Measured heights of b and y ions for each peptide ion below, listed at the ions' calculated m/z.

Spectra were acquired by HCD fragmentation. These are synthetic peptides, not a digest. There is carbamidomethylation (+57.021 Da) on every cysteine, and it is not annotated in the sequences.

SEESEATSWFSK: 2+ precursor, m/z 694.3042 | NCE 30
<pre>
147.113[5] <y1>
217.082[100] <b2>
234.145[20] <y2>
346.124[25] <b3>
381.213[25] <y3>
433.157[7] <b4>
562.199[2] <b5>
567.293[15] <y4>
654.325[28] <y5>
755.372[42] <y6>
826.409[57] <y7>
955.452[30] <y8>
1042.484[65] <y9>
1171.527[44] <y10>
</pre>

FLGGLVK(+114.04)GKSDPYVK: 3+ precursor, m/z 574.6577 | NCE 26
<pre>
147.113[2] <y1>
261.160[11] <b2>
318.181[1] <b3>
488.287[1] <b5>
506.297[13] <y4>
568.309[2] <y9^2+>
608.838[2] <b11^2+>
617.843[5] <y10^2+>
674.385[2] <y11^2+>
702.896[6] <y12^2+>
708.356[1] <y6>
731.407[100] <y13^2+>
787.949[12] <y14^2+>
893.473[3] <y8>
1135.611[1] <y9>
</pre>

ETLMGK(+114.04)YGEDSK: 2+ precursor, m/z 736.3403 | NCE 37
<pre>
147.113[14] <y1>
231.098[34] <b2>
234.145[62] <y2>
344.182[13] <b3>
349.172[25] <y3>
470.722[4] <y7^2+>
478.214[13] <y4>
535.236[78] <y5>
564.753[4] <y9^2+>
621.295[2] <y10^2+>
698.299[100] <y6>
940.437[26] <y7>
997.458[76] <y8>
1128.499[35] <y9>
1241.583[8] <y10>
</pre>

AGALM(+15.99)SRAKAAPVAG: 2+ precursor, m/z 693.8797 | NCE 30
<pre>
129.066[3] <b2>
147.076[3] <y2>
200.103[20] <b3>
246.145[4] <y3>
313.187[9] <b4>
343.198[100] <y4>
414.235[18] <y5>
451.747[3] <b9^2+>
460.222[5] <b5>
485.272[2] <y6>
487.266[8] <b10^2+>
522.785[28] <b11^2+>
571.311[25] <b12^2+>
594.332[4] <y12^2+>
613.367[3] <y7>
620.845[70] <b13^2+>
629.850[5] <y13^2+>
656.364[50] <b14^2+>
658.361[3] <y14^2+>
703.356[4] <b7>
774.393[7] <b8>
902.488[14] <b9>
927.537[6] <y10>
973.525[20] <b10>
1044.562[85] <b11>
1074.572[5] <y11>
</pre>

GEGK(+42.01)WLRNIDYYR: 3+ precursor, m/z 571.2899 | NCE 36
<pre>
175.119[21] <y1>
187.071[19] <b2>
338.182[6] <y2>
500.254[23] <y7^2+>
501.246[48] <y3>
556.796[30] <y8^2+>
616.273[26] <y4>
649.836[82] <y9^2+>
729.357[6] <y5>
734.888[11] <y10^2+>
763.399[100] <y11^2+>
843.400[11] <y6>
983.506[5] <b8>
</pre>

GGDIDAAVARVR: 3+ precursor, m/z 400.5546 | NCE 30
<pre>
115.050[9] <b2>
175.119[20] <y1>
230.077[14] <b3>
274.187[2] <y2>
300.701[2] <y5^2+>
336.219[7] <y6^2+>
371.738[53] <y7^2+>
429.251[100] <y8^2+>
485.793[37] <y9^2+>
543.307[25] <y10^2+>
600.394[2] <y5>
671.431[2] <y6>
</pre>

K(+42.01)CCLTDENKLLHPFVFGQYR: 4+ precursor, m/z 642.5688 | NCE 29
<pre>
175.119[6] <y1>
331.143[30] <b2>
335.669[3] <y5^2+>
353.157[2] <b5^2+>
466.241[3] <y3>
491.174[26] <b3>
507.264[100] <y8^2+>
518.918[12] <b12^3+>
523.262[31] <y4>
540.300[10] <y13^3+>
551.269[3] <b13^3+>
575.793[11] <y9^2+>
583.314[7] <y14^3+>
600.292[18] <b14^3+>
604.258[13] <b4>
621.656[7] <y15^3+>
632.335[2] <y10^2+>
633.315[19] <b15^3+>
652.802[9] <b10^2+>
655.339[8] <y16^3+>
670.331[82] <y5>
688.877[13] <y11^2+>
693.034[10] <y17^3+>
701.345[2] <b17^3+>
705.306[5] <b5>
709.344[7] <b11^2+>
746.377[49] <y18^3+>
752.925[12] <y12^2+>
769.399[86] <y6>
777.874[56] <b12^2+>
799.721[33] <y19^3+>
809.946[12] <y13^2+>
820.333[13] <b6>
874.468[6] <y14^2+>
916.468[30] <y7>
931.981[14] <y15^2+>
982.505[18] <y16^2+>
1013.520[44] <y8>
1039.047[9] <y17^2+>
1150.579[5] <y9>
1417.681[6] <b11>
</pre>